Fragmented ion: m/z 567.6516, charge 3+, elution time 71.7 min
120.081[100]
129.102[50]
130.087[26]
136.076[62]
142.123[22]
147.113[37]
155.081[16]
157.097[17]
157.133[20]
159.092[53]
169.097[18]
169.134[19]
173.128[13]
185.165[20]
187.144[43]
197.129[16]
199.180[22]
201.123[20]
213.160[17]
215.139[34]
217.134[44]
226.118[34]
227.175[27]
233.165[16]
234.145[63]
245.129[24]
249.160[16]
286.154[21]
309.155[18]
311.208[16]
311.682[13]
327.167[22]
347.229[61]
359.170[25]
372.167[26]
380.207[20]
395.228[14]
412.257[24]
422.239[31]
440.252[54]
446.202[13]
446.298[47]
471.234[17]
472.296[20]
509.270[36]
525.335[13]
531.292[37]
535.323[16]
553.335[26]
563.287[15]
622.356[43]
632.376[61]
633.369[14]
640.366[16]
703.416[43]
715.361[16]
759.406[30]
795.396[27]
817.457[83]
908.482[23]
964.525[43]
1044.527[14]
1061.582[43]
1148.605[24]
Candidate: ITGPALSPFNAWVLSK - 99%
Mods: none | Elemental formula: C81H125N19O21 | Theoretical neutral mass: 1699.9297 Da | Mass error: +1.9 ppm | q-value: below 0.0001 | Measured neutral mass: 1699.933 Da
Peak labels:
120.081 imm(F)
129.102 y1-H2O
130.087 y1-NH3
147.113 y1
155.081 internal GP
159.092 imm(W)
169.097 internal PA
173.128 internal LS-CO
185.165 internal VL-CO
187.144 a2
197.129 b2-H2O
201.123 internal LS
213.160 internal VL
215.139 b2
217.134 internal PF-CO
226.118 internal GPA
234.145 y2
245.129 internal PF
286.154 internal WV
327.167 internal TGPA
347.229 y3
359.170 internal PFN
372.167 internal NAW
412.257 a5
422.239 b5-H2O
440.252 b5
446.202 internal SPFN
446.298 y4
471.234 internal NAWV
531.292 y9++
535.323 b6-H2O
553.335 b6
622.356 b7-H2O
632.376 y5
640.366 b7
703.416 y6
715.361 internal PFNAWV
817.457 y7
964.525 y8
1061.582 y9
1148.605 y10

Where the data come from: Biological source: Maribacter sp. MAR_2009_72. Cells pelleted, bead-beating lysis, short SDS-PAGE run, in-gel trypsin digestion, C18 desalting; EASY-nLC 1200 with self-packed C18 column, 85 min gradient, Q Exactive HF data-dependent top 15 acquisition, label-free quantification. The sample: strain: MAR_2009_72 (DSM 29384); material: cells; medium: HaHa_100V with 0.3 g/L casamino acids; treatment: galactose; dose: 2 g/L; time: harvest at OD600 0.25. Proteolysis was carried out with trypsin. These are HCD spectra acquired on Q Exactive HF.